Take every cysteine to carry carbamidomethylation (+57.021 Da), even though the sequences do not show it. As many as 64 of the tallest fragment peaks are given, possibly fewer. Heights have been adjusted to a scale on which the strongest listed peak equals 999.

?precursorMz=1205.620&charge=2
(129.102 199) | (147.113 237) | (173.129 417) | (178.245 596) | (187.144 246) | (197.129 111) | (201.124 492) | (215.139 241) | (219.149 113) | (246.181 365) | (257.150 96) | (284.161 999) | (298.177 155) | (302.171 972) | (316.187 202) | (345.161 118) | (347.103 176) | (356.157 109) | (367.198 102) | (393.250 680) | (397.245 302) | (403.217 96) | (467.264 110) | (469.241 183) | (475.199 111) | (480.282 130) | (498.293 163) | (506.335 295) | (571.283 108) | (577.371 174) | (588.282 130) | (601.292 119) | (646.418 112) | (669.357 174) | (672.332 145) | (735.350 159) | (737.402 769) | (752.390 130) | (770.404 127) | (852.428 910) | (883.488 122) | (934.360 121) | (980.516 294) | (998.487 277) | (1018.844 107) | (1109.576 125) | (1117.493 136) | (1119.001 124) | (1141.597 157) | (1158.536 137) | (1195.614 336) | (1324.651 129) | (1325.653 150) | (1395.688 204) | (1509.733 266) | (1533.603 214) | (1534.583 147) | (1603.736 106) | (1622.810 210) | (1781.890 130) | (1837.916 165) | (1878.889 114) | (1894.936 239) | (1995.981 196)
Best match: SLTITGGGTLNAESQKN(deam)CAIFVK
Certainty: 99%
Modified residues: deamidation on N17 | Molecular formula: C103H172N28O36S | Backbone bonds with an ion: 18 of 22 | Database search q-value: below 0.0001 | Measured neutral mass: 2409.225 Da | Order taken from the database: S1-L2, G7-T9, S14-Q15
Annotation: {"129.102": "y1-H2O", "147.113": "y1", "173.129": "a2", "187.144": "int LT-CO", "197.129": "int LT-H2O", "201.124": "b2", "215.139": "int LT", "246.181": "y2", "284.161": "b3-H2O", "298.177": "int TIT-H2O", "302.171": "b3", "316.187": "int TIT", "345.161": "int CAI", "347.103": "int N(deam)CA", "393.250": "y3", "397.245": "b4-H2O", "475.199": "int KN(deam)CA", "498.293": "b5-H2O", "506.335": "y4", "577.371": "y5", "669.357": "b8-H2O", "737.402": "y6", "770.404": "b9-H2O", "852.428": "y7", "883.488": "b10-H2O", "980.516": "y8", "998.487": "y19++", "1195.614": "y10", "1324.651": "y11", "1325.653": "y11 13C", "1395.688": "y12", "1509.733": "y13", "1622.810": "y14", "1837.916": "y17", "1894.936": "y18", "1995.981": "y19"}

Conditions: The sample material stems from Prevotella intermedia ATCC 25611 = DSM 20706. Sample details: strain: ATCC 25611. Enzyme: trypsin. Spectrometer: Orbitrap Fusion Lumos.